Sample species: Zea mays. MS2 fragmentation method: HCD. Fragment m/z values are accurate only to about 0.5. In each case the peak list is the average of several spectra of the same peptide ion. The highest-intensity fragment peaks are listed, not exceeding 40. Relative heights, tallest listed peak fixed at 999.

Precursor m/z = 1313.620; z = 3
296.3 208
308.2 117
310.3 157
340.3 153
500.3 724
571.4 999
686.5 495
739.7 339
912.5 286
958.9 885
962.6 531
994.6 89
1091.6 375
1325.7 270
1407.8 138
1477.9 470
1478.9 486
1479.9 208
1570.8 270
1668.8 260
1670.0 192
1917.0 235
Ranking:
- LVTVEEGFPQHGIGAEIC[Carbamidomethyl]M[Oxidation]SVVEDSFEYLDAPVER	good
PTMs: carbamidomethylation on C18 and oxidation on M19 | Bonds covered: 9 of 34
Annotation: b3-H2O = 296.3, y4 = 500.3, y5 = 571.4, y6 = 686.5, y8 = 962.6, y9 = 1091.6, y11 = 1325.7, b13 = 1407.8, b28^2 = 1570.8, y14 = 1668.8, y14 iso1 = 1670.0